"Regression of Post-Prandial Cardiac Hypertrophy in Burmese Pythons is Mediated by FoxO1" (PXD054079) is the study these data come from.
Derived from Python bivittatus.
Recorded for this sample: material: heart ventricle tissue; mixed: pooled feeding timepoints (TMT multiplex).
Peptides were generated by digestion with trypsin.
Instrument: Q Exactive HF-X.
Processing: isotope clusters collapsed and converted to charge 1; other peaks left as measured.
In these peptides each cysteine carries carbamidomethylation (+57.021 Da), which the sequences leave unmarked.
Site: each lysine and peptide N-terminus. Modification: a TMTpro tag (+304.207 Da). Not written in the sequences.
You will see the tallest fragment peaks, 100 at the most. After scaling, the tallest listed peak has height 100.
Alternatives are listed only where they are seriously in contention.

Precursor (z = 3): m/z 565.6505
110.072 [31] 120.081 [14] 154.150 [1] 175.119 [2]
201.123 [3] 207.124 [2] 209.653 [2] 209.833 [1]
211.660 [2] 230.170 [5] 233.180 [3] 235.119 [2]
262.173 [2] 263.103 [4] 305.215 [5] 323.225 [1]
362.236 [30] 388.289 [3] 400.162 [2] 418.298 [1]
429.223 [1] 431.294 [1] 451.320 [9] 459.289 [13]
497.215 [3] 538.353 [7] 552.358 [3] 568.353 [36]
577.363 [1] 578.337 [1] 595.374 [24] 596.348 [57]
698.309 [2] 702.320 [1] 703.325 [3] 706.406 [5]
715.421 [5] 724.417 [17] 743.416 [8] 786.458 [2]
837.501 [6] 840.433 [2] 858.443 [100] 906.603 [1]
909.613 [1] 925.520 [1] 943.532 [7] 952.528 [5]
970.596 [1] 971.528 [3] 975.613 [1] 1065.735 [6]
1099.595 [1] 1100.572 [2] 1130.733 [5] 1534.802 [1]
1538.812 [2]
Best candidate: GPHFDIEGSK 99%
Chemical formula: C64[13C]14H121N15[15N]4O22
Calculated monoisotopic mass: 1693.9285 Da
Precursor mass error: +0.7 ppm
Share of listed intensity explained: 88%
Bonds covered: 9 of 9
Source protein: LOW QUALITY PROTEIN: neuroblast differentiation-associated protein AHNAK-like (LOC103063636, A0A9F5N5L0)
Taxon: Python bivittatus
Peak identities: 110.072 is imm. H, 120.081 is imm. F, 207.124 is int PH-CO, 235.119 is int PH, 263.103 is int FD, 305.215 is cleaved tag, 362.236 is b1+, 400.162 is int HFD, 431.294 is a2+, 451.320 is y1+, 459.289 is b2+, 497.215 is int PHFD, 538.353 is y2+, 568.353 is a3+, 577.363 is y3-H2O+, 578.337 is b3-H2O+, 595.374 is y3+, 596.348 is b3+, 706.406 is y4-H2O+, 715.421 is a4+, 724.417 is y4+, 743.416 is b4+, 837.501 is y5+, 840.433 is b5-H2O+, 858.443 is b5+, 943.532 is a6+, 952.528 is y6+, 971.528 is b6+, 1099.595 is y7+, 1100.572 is b7+